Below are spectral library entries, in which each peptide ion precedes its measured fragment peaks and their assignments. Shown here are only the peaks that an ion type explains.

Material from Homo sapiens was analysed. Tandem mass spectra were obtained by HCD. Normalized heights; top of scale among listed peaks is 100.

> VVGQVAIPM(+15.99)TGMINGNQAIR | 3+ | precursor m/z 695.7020
171.149/41 = a2
175.119/21 = y1
186.087/13 = int(GQ)
199.144/21 = b2
228.133/5 = int(QV)
245.095/29 = int(PM(+15.99))
285.155/27 = int(VGQ)
328.133/11 = int(PM(+15.99)T-H2O)
346.143/5 = int(PM(+15.99)T)
356.192/19 = int(GQVA)
359.241/6 = y3
384.224/17 = b4
403.163/6 = int(PM(+15.99)TG)
534.206/15 = int(PM(+15.99)TGM)
554.330/21 = b6
650.387/5 = b7-NH3
658.363/37 = y6
667.414/30 = b7
677.850/17 = y13-CH4SO++
700.842/21 = y13-H2O++
701.333/23 = y13-NH3++
709.844/48 = y13++
755.381/5 = y7-NH3
772.405/100 = y7
868.470/5 = y8-NH3
885.489/55 = y8
1016.534/22 = y9
1069.564/5 = b11
1073.552/19 = y10
1157.563/5 = y11-NH3
1174.596/31 = y11
1418.695/13 = y13
Conf.: 98%

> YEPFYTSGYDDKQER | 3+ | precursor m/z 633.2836
120.082/12 = F immonium
136.077/100 = Y immonium
175.120/14 = y1
217.135/55 = int(PF-CO)
245.130/47 = int(PF)
265.120/85 = a2
280.662/2 = y4++
283.145/11 = int(FY-CO)
293.113/21 = b2
304.164/3 = y2
311.140/7 = int(FY)
338.176/15 = y5++
408.195/13 = int(PFY)
432.223/8 = y3
477.223/2 = y7++
505.732/9 = y8++
509.242/2 = int(PFYT)
535.914/53 = y13+++
540.245/3 = y9-H2O++
549.249/31 = y9++
560.319/15 = y4
590.768/2 = y10-H2O++
591.267/3 = y10-NH3++
599.773/40 = y10++
672.297/4 = y11-H2O++
675.343/15 = y5
681.305/69 = y11++
745.831/3 = y12-H2O++
754.839/42 = y12++
790.372/18 = y6
794.857/7 = y13-NH3++
803.368/60 = y13++
953.433/7 = y7
1010.460/20 = y8
1097.492/32 = y9
1198.548/29 = y10
1361.596/12 = y11
Conf.: 99%